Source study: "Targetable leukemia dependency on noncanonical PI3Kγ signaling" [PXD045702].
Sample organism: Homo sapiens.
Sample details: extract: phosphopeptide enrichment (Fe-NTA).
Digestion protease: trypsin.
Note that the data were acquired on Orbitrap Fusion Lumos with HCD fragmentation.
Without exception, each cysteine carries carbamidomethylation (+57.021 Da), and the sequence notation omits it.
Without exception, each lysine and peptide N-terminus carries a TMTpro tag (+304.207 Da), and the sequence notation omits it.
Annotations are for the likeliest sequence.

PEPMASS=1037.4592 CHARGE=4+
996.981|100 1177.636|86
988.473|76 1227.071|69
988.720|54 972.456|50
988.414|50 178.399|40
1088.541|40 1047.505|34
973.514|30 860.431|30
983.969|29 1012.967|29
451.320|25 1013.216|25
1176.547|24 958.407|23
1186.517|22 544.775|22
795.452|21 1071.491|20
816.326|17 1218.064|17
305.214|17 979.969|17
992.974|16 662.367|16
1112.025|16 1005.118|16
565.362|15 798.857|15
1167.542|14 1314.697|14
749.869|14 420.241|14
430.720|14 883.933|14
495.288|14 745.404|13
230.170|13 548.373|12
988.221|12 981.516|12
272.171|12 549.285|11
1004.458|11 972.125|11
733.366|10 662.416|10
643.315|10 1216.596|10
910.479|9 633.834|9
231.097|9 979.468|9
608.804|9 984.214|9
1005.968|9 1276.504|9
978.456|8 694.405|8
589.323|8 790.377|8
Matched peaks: 451.320 (y1 +K); 565.362 (y2 +N); 694.405 (y3 +E); 795.452 (y4 +T); 910.479 (y5 +D); 981.516 (y6 +A); 1177.636 (y8 +PV); 589.323 (y8++); 1314.697 (y9 +H); 883.933 (y13++); 996.981 (y15++ +PE); 1047.505 (y16++ +T); 1112.025 (y17++ +E); 1176.547 (y18++ +E); 1227.071 (y19++ +T); 420.241 (b1 +D); 549.285 (b2 +E); 662.367 (b3 +L); 958.407 (b5 +T[+79.9663]D); 1071.491 (b6 +L); 1186.517 (b7 +D); 988.473 (y15-NH3++); 1167.542 (y18-H2O++); 1218.064 (y19-H2O++); 745.404 (b4-H3PO4); 860.431 (b5-H3PO4); 973.514 (b6-H3PO4); 1088.541 (b7-H3PO4); 1216.596 (b8-H3PO4); 1012.967 (parent-H3PO4++++); 231.097 (int. TE); 305.214 (cleaved tag); 1013.216 (parent-H3PO4++++ isotope)
Proposed sequence: DELT[+79.9663]DLDQS[+79.9663]NVTEETPEGEEHHPVADTENK
How sure: fair
Alternative assignments: DELT[+79.9663]DLDQSNVT[+79.9663]EETPEGEEHHPVADTENK (speculative)
The fragments leave the site open.
Source protein: Isoform 3 of SERPINE1 mRNA-binding protein 1 (SERBP1, Q8NC51-3) | Organism: Homo sapiens | Precursor neutral mass: 4145.808 Da